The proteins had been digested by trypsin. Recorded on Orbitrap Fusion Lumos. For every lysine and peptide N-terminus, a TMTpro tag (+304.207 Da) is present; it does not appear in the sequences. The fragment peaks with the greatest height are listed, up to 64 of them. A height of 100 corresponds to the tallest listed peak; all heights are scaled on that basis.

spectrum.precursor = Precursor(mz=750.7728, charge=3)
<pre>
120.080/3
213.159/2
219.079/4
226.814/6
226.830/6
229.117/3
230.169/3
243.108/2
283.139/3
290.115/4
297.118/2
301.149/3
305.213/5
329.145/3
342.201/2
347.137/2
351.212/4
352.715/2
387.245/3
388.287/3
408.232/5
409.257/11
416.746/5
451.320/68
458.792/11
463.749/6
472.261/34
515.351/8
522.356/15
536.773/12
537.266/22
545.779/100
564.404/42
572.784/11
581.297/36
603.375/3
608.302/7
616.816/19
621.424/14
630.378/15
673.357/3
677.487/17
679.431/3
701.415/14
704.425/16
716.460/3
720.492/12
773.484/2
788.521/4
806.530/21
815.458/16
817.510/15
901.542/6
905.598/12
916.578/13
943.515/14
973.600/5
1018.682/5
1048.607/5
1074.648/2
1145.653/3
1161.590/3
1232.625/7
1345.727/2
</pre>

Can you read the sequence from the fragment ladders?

The precursor at m/z 750.7728 with charge 3+ has a neutral mass of 2249.297 Da.

y series, C-terminal end first, starting from the mass of water plus a proton (19.018):
y1 451.320: +432.302 = K(+304.21)
y2 564.404: +113.084 = L/I
y3 677.487: +113.083 = L/I
y4 806.530: +129.043 = E
y5 905.598: +99.068 = V
y6 1018.682: +113.084 = L/I
Step from the last y ion to MH+: 1231.62 = a gap, left open

b series from the N-terminal end, starting value H+ (1.007):
b2 515.351: +514.344 = a gap that could be L/I + P, after taking off the terminal +304.21
b3 630.378: +115.027 = D
b4 701.415: +71.037 = A
b5 815.458: +114.043 = N
b6 943.515: +128.057 = Q
b8 1161.590: +218.075 = a gap that could be A + M(+15.99), or M + S
b9 1232.625: +71.035 = A

Sequence with mass gaps: [514.344 Da]DANQ[218.075 Da]ALVELLK. Leu and Ile weigh the same, so both are written L.

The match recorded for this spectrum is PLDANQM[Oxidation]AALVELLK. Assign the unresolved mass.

[TMTpro]-PL accounts for the 514.344 gap (calc. 514.344).
M[Oxidation]A accounts for the 218.075 gap (calc. 218.073).
Whole peptide: calculated 2249.295 Da, measured 2249.297.

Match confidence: 99%
Peak identities:
internal M[Oxidation]AA 290.115
cleaved tag 305.213
internal LVE 342.201
internal QM[Oxidation]A 347.137
y1+ 451.320
b2+ 515.351
y2+ 564.404
b3+ 630.378
y3+ 677.487
b4+ 701.415
y4-H2O+ 788.521
y4+ 806.530
b5+ 815.458
y5+ 905.598
b6+ 943.515
y6+ 1018.682
b8+ 1161.590
b9+ 1232.625